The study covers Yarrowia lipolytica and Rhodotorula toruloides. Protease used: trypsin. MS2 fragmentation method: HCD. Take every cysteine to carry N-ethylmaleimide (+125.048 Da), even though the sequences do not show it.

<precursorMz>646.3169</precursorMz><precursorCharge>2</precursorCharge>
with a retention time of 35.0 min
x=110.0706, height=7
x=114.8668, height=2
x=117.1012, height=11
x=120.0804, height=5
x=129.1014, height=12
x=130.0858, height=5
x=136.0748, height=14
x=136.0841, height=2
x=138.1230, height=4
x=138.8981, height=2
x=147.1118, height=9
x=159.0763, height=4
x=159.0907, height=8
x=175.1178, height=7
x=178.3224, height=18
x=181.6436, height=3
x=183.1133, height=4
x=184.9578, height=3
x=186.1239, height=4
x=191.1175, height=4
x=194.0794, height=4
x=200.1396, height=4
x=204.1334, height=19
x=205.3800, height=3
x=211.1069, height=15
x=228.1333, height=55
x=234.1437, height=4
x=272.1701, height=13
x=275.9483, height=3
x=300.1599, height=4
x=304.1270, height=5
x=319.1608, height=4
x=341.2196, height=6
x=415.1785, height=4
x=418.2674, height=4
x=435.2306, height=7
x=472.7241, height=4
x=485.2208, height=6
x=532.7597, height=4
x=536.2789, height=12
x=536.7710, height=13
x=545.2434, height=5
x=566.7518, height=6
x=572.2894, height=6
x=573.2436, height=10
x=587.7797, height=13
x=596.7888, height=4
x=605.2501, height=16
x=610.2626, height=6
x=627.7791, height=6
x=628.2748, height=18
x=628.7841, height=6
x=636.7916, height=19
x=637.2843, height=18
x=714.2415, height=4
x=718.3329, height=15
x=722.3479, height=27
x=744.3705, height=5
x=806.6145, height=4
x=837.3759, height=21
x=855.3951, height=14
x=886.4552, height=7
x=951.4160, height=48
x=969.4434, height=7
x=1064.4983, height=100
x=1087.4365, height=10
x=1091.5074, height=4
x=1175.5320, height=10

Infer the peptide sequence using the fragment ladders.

The precursor ion (m/z 646.3169, charge 2+) has a neutral mass of 1290.619 Da.

We read the y series from the C-terminus, starting from water plus a proton (19.018):
y1 175.1178: +156.1000 = R
y2 272.1701: +97.0523 = P
y3 435.2306: +163.0605 = Y
y4 536.2789: +101.0483 = T
y ion 722.3479: +186.0690 = a gap that fits W, or A + D, or E + G (order open)
y ion 837.3759: +115.0280 = D
y ion 951.4160: +114.0401 = N
y ion 1064.4983: +113.0823 = L/I
MH+ exceeds the last y ion by 227.13, corresponding to a gap that fits A + R, or L/I + N, or Q + V (order open)

With a proton (1.007) as the starting point, the b ladder from the N-terminus reads:
b2 228.1333: +227.1260 = a gap that fits A + R, or L/I + N, or Q + V (order open)
b3 341.2196: +113.0863 = L/I

Partial sequence: <gap 227.1260>LND<gap 186.0690>TYPR. L = Leu or Ile.

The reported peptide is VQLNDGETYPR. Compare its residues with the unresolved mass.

227.1260 = VQ (calculated 227.127)
186.0690 = GE (calculated 186.064)
The whole peptide comes to 1290.620 Da, against 1290.619 measured.

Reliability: near certain
Fragment matches:
m/z 175.1178: y1+
m/z 272.1701: y2+
m/z 435.2306: y3+
m/z 536.2789: y4+
m/z 722.3479: y6+
m/z 837.3759: y7+
m/z 951.4160: y8+
m/z 1064.4983: y9+
m/z 532.7597: y9++
m/z 596.7888: y10++
m/z 228.1333: b2+
m/z 341.2196: b3+
m/z 1175.5320: y10-NH3+
m/z 587.7797: y10-H2O++
m/z 211.1069: b2-NH3+
m/z 200.1396: a2+
m/z 136.0748: imm Y